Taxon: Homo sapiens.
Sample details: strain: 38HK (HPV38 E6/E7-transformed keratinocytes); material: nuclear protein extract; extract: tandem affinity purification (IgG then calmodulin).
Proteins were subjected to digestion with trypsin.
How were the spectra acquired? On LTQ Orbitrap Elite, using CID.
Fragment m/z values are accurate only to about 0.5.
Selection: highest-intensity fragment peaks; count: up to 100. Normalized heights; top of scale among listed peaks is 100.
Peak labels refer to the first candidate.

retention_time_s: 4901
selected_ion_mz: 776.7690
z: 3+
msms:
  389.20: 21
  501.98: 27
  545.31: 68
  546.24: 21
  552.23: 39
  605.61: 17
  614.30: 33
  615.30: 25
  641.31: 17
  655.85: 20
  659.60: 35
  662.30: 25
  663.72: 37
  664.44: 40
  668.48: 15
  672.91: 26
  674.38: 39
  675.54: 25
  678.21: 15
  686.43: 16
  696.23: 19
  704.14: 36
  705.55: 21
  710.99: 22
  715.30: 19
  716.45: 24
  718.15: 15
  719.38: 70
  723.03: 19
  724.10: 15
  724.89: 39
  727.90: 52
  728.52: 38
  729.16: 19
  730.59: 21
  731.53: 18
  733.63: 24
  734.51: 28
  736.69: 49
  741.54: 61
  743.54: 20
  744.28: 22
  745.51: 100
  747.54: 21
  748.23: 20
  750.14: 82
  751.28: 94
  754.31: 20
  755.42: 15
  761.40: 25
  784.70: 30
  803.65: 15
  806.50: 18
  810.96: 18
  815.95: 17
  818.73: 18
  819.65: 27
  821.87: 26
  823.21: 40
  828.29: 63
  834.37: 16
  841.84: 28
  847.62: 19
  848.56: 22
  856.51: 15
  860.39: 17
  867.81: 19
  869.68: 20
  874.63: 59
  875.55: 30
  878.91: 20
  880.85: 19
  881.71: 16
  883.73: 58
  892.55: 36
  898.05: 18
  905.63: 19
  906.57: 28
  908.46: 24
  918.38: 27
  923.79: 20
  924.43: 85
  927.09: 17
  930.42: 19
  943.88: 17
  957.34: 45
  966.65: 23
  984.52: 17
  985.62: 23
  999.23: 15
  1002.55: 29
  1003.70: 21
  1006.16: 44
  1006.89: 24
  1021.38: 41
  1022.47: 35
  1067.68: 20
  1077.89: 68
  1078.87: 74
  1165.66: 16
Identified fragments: 545.31: y4+ | 674.38: y5+ | 761.40: y6+ | 874.63: y7+ | 1002.55: y8+ | 729.16: y12++ | 1006.16: y17++ | 985.62: b8+ | 614.30: b10++ | 727.90: b12++ | 784.70: b13++ | 828.29: b14++ | 892.55: b15++ | 957.34: b16++ | 1021.38: b17++ | 1077.89: b18++ | 546.24: y4+ iso1 | 875.55: y7+ iso1 | 1003.70: y8+ iso1
Proposed peptides:
1. [Carbamidomethyl]-LFTTVRPLIEVQLSEEQIR [65%]
2. another sequence or form [35%]
Observed mass: 2327.285 Da